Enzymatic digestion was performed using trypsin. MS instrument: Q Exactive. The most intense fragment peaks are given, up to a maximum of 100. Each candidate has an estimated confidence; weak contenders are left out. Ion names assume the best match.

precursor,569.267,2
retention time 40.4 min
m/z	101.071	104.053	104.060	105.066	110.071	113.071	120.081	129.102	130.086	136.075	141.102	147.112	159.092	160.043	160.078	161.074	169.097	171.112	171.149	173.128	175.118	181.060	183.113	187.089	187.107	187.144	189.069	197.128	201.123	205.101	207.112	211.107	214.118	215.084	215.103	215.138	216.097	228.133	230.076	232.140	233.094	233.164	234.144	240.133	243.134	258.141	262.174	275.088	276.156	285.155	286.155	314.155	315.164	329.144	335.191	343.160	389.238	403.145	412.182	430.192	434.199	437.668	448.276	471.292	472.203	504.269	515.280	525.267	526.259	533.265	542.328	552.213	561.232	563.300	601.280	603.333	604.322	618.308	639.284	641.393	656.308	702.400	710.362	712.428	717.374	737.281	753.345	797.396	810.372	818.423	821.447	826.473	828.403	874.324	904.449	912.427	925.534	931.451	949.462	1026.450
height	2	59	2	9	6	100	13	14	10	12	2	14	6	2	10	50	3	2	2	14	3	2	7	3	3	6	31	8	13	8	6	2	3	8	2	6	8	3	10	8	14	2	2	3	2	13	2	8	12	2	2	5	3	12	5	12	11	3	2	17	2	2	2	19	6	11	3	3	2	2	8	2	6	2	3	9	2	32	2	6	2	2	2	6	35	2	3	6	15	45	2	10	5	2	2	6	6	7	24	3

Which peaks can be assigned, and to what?
* 104.053 = imm(M)
* 129.102 = y1-H2O
* 130.086 = y1-NH3
* 147.112 = y1
* 161.074 = a2
* 189.069 = b2
* 258.141 = y2-H2O
* 276.156 = y2
* 315.164 = TVN internal
* 329.144 = VND internal
* 343.160 = NDI internal
* 389.238 = y3
* 403.145 = b4-H2O
* 430.192 = TVND internal
* 472.203 = NDIE internal
* 504.269 = y4
* 601.280 = y5-NH3
* 618.308 = y5
* 717.374 = y6
* 818.423 = y7
* 931.451 = y8-H2O
* 949.462 = y8

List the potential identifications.
GMMTVNDIEK (99%)